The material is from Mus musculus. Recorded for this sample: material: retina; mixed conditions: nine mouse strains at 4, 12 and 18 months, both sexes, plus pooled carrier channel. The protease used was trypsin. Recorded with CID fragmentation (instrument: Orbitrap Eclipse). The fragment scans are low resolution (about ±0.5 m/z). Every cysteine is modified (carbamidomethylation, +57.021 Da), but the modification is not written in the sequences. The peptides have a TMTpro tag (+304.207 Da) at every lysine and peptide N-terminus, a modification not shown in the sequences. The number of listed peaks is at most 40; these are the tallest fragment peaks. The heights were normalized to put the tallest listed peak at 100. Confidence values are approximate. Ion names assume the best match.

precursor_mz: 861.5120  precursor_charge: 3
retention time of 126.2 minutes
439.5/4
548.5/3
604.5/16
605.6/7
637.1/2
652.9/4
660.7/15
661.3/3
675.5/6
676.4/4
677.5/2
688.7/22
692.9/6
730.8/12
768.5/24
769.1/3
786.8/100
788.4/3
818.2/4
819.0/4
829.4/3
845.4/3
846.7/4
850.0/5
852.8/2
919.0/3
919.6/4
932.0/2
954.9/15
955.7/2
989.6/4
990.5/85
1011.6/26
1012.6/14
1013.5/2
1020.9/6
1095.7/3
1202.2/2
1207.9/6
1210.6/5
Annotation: 604.5 = y5, 605.6 = y5 13C, 675.5 = y6, 688.7 = b9++, 786.8 = b11++, 954.9 = b15++, 990.5 = b16++, 1011.6 = y10, 1012.6 = y10 13C, 1207.9 = y12
Likeliest peptide: KPAAGLSAAPVPPAAAPLLDF, probability 90%
Elemental formula: C109[13C]14H198N24[15N]4O31
Error: +0.5 ppm
Explained intensity: 68%
Cleavages seen: 4 of 20
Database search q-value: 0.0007
From protein: Reticulon-4 (Rtn4, Q99P72)
Residues: 59-79